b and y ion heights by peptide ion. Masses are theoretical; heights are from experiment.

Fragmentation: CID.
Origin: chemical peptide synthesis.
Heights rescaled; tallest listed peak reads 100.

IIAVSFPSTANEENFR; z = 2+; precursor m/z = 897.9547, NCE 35
298.2125:2.00 <b3>
397.2809:3.00 <b4>
436.2303:2.00 <y3>
484.3130:2.00 <b5>
565.2729:3.00 <y4>
582.7676:4.00 <y10^2>
631.3813:15.00 <b6>
656.3018:4.00 <y11^2>
694.3155:2.00 <y5>
699.8179:2.00 <y12^2>
749.3521:7.00 <y13^2>
784.8706:9.00 <y14^2>
808.3584:6.00 <y6>
879.3955:7.00 <y7>
980.4432:3.00 <y8>
1067.4752:4.00 <y9>
1164.5280:100.00 <y10>
1230.6365:2.00 <b12>
1311.5964:15.00 <y11>
1398.6284:21.00 <y12>
1497.6969:2.00 <y13>
1568.7340:2.00 <y14>

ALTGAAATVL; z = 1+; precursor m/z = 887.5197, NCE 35
485.2718:5.26 <b6>
556.3090:15.78 <b7>
657.3566:23.68 <b8>
756.4250:100.00 <b9>

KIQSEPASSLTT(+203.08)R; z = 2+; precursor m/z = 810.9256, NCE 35
370.2449:4.00 <b3>
377.7083:1.00 <b7^2>
457.2769:2.00 <b4>
479.2460:1.00 <y2>
580.2937:5.00 <y3>
586.3195:33.01 <b5>
683.3723:2.00 <b6>
690.3361:1.00 <y11^2>
693.3777:2.00 <y4>
746.8781:3.00 <y12^2>
754.4094:3.00 <b7>
780.4098:6.00 <y5>
841.4414:2.00 <b8>
867.4418:3.00 <y6>
938.4789:2.00 <y7>
1035.5317:100.00 <y8>
1041.5575:2.00 <b10>
1142.6052:1.00 <b11>
1164.5742:8.00 <y9>
1251.6063:16.00 <y10>
1379.6649:9.00 <y11>
1492.7489:5.00 <y12>

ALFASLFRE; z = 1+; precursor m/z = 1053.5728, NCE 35
332.1969:3.00 <b3>
403.2340:4.00 <b4>
451.2299:5.00 <y3>
490.2660:6.00 <b5>
564.3140:4.00 <y4>
603.3501:10.00 <b6>
651.3461:10.00 <y5>
722.3832:14.00 <y6>
750.4185:11.00 <b7>
869.4516:12.00 <y7>
906.5196:100.00 <b8>
982.5356:11.00 <y8>

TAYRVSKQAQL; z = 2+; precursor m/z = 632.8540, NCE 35
260.1605:13.00 <y2>
294.1792:2.00 <y5^2>
296.1661:1.00 <b5^2>
331.1976:11.00 <y3>
336.1554:6.00 <b3>
337.6952:2.00 <y6^2>
387.2294:3.00 <y7^2>
403.7296:5.00 <b7^2>
459.2562:36.01 <y4>
467.7589:50.00 <b8^2>
492.2565:40.99 <b4>
503.2774:24.00 <b9^2>
546.8116:37.99 <y9^2>
567.3067:83.01 <b10^2>
582.3302:3.00 <y10^2>
587.3511:28.00 <y5>
591.3250:50.00 <b5>
674.3832:14.00 <y6>
678.3569:81.01 <b6>
773.4516:17.00 <y7>
806.4519:100.00 <b7>
929.5527:9.00 <y8>
934.5105:83.98 <b8>
1005.5476:85.99 <b9>
1092.6160:8.00 <y9>

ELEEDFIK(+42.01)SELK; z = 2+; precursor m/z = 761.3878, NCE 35
243.1339:2.00 <b2>
372.1765:3.00 <b3>
501.2191:3.00 <b4>
567.2717:2.00 <b9^2>
575.8032:2.00 <y9^2>
616.2460:7.00 <b5>
631.7930:1.00 <b10^2>
640.3245:8.00 <y10^2>
646.3770:100.00 <y5>
696.8665:2.00 <y11^2>
876.3986:25.00 <b7>
906.5295:20.00 <y7>
1021.5565:22.00 <y8>
1150.5990:16.00 <y9>
1279.6416:10.00 <y10>
1375.6627:16.00 <b11>